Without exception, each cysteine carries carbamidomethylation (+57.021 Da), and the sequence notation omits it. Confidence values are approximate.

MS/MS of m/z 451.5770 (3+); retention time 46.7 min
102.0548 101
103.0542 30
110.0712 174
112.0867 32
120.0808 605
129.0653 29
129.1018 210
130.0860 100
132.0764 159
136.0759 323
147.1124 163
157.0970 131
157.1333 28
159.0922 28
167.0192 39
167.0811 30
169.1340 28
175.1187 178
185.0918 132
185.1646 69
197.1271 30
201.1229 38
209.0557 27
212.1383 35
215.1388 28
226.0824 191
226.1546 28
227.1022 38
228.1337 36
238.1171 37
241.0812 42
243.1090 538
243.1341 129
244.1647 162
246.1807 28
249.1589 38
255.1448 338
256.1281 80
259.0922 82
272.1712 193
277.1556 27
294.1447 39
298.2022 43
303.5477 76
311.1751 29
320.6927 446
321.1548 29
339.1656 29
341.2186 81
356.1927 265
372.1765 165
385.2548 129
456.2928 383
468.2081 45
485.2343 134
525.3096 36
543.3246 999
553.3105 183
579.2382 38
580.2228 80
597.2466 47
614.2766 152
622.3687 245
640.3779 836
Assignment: NQLEEVPSALPR
Conf.: 99%
Mods: none
Matched intensity: 67%
Bond coverage: 10 of 11
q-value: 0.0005
Organism: Homo sapiens
Assigned peaks:
543.3246 y5
640.3779 y6
243.1090 b2
320.6927 y6++
456.2928 y4
255.1448 y2-NH3
356.1927 b3
622.3687 y6-H2O
272.1712 y2
226.0824 b2-NH3
175.1187 y1
372.1765 internal-LEE
614.2766 b5
485.2343 b4
185.0918 internal-PS
157.0970 internal-PS-CO
243.1341 internal-LE
385.2548 y3
102.0548 E immonium
259.0922 internal-EE
256.1281 internal-PSA
597.2466 b5-NH3
468.2081 b4-NH3
241.0812 internal-EE-H2O
238.1171 internal-PSA-H2O
525.3096 y5-H2O
112.0867 R-NH3 immonium
197.1271 internal-VP
167.0811 internal-PS-H2O
339.1656 b3-NH3
215.1388 internal-LE-CO
169.1340 internal-VP-CO

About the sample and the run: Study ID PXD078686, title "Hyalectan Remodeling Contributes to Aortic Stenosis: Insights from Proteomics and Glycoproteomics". The biological material was derived from Homo sapiens. Sample details: material: aortic valve leaflet; extract: 4 M guanidine hydrochloride extract (core matrisome), deglycosylated. The sample was digested using trypsin. Instrument = Q Exactive HF; fragmentation = HCD.